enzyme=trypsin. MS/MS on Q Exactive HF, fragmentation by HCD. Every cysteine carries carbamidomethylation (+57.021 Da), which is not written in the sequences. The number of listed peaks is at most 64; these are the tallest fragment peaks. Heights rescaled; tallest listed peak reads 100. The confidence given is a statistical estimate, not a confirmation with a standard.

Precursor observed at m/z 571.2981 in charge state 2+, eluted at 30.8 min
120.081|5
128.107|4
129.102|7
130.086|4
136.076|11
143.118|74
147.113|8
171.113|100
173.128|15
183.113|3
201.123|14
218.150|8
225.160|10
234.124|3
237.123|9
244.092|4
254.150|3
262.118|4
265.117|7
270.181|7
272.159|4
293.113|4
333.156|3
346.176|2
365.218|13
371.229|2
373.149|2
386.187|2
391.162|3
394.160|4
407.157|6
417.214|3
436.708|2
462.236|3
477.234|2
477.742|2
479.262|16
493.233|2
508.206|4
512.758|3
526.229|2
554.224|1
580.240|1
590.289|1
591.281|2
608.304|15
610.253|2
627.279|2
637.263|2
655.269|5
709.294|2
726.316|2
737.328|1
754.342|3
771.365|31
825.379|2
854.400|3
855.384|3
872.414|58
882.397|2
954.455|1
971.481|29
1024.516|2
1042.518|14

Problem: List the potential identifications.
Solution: VAVTYENFAK
Probability correct: 0.99

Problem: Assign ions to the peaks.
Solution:
- b2, 171.113
- a2, 143.118
- y7, 872.414
- y6, 771.365
- y8, 971.481
- y4, 479.262
- y5, 608.304
- y9, 1042.518
- y2-NH3, 201.123
- y3, 365.218
- immonium Y, 136.076
- int TY-CO, 237.123
- y2, 218.150
- y1, 147.113
- int TY, 265.117
- b3, 270.181
- y1-H2O, 129.102
- int YEN, 407.157
- immonium F, 120.081
- int AVT, 272.159
- int TYEN, 508.206
- int YE, 293.113
- int EN, 244.092
- y1-NH3, 130.086
- int TYE, 394.160
- int NF, 262.118
- int AVT-H2O, 254.150
- y7-H2O, 854.400
- y6-NH3, 754.342
- y4-NH3, 462.236
- y7-NH3, 855.384
- int NFA, 333.156
- int ENF, 391.162
- int NF-CO, 234.124
- y9-H2O²⁺, 512.758
- b4, 371.229
- y9-H2O, 1024.516
- y5-NH3, 591.281
- y6²⁺, 386.187
- int ENF-H2O, 373.149
- int VTYE, 493.233
- y7²⁺, 436.708
- int YENF, 554.224
- y8-NH3, 954.455
- y5-H2O, 590.289

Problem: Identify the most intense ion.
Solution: What appears at m/z 171.113 is b2, namely the first 2 residues (VA), charge 1+.

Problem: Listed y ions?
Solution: y1, y2, y3, y4, y5, y6, y7, y8 and y9.

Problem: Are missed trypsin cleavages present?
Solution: The peptide contains none.

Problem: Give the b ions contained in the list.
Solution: b2, b3 and b4.